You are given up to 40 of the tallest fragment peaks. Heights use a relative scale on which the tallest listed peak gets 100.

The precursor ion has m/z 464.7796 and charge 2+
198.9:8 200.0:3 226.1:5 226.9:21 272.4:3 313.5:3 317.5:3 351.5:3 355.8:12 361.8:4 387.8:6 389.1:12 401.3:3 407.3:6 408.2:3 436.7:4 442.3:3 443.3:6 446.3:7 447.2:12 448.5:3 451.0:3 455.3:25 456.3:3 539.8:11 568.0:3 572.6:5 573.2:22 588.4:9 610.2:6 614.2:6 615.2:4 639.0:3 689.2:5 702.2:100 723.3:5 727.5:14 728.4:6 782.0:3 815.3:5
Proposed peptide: LLELANQK [confident]
PTMs: none
Molecular formula: C41H73N11O13
Explained intensity: 57%
Backbone bonds with an ion: 4 of 7
Protein: Superfamily II DNA/RNA helicase (C8U37_11046, A0A2T5IJX8)
Precursor neutral mass: 927.545 Da
Residues the ladder does not order: L4-A5, N6-K8
Identified fragments: 198.9 [a2], 226.9 [b2], 355.8 [b3], 389.1 [y3], 451.0 [b4-H2O], 455.3 [p-H2O(2+)], 573.2 [y5], 702.2 [y6], 815.3 [y7]

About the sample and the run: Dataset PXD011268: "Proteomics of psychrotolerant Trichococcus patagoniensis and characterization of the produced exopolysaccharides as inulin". Species of origin: Trichococcus patagoniensis. Sample details: strain: DSM 18806T; material: cells; treatment: growth at 0 °C; extract: French press lysate, in-gel tryptic digest; fraction: gel slice c. Digestion of the proteins employed trypsin. Tandem mass spectra were obtained on LTQ Orbitrap by means of CID fragmentation. Fragments were measured at unit resolution, so match them within 0.5 m/z.